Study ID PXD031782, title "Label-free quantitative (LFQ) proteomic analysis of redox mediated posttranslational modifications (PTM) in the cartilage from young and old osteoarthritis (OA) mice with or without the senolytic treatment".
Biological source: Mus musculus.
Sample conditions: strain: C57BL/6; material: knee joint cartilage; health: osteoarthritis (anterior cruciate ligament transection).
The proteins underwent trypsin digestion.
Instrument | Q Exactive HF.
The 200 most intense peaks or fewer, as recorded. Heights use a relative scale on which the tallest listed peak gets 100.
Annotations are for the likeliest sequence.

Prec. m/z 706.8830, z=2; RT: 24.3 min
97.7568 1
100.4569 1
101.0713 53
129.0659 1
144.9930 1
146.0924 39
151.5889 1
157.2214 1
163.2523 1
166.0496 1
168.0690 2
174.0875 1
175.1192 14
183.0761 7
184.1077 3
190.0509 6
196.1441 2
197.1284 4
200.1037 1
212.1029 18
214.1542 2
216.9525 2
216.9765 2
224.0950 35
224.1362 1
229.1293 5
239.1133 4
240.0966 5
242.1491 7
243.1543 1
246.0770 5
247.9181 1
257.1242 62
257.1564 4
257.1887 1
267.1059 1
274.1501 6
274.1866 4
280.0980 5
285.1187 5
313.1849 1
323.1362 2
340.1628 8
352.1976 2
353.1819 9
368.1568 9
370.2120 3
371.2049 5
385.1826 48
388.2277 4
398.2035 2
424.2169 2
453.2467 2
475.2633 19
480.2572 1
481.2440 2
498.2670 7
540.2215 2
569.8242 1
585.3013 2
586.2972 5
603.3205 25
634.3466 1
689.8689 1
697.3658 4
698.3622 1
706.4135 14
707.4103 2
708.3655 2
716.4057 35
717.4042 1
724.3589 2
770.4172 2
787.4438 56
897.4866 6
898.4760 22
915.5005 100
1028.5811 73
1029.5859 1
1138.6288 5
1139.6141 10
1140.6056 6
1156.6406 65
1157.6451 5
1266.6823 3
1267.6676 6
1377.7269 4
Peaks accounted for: 101.0713: a_1, 129.0659: b_1, 175.1192: y_1, 200.1037: int(QA), 214.1542: int(QI-CO), 229.1293: a_2, 239.1133: b_2-H2O, 240.0966: b_2-NH3, 242.1491: int(QI), 243.1543: int(QI) isotope, 257.1242: b_2, 274.1866: y_2, 313.1849: int(IQA), 368.1568: b_3-NH3, 371.2049: y_3-NH3, 385.1826: b_3, 388.2277: y_3, 475.2633: y_4, 480.2572: b_4-H2O, 481.2440: b_4-NH3, 498.2670: b_4, 569.8242: y_10-H2O^2, 586.2972: y_5-NH3, 603.3205: y_5, 634.3466: y_11-NH3^2, 697.3658: b_6, 716.4057: y_6, 717.4042: y_6 isotope, 770.4172: y_7-NH3, 787.4438: y_7, 897.4866: y_8-H2O, 898.4760: y_8-NH3, 915.5005: y_8, 1028.5811: y_9, 1029.5859: y_9 isotope, 1138.6288: y_10-H2O, 1139.6141: y_10-NH3, 1156.6406: y_10, 1157.6451: y_10 isotope, 1266.6823: y_11-H2O, 1267.6676: y_11-NH3
Assignment: (cam)-AQQIQALQSNVR (0.75)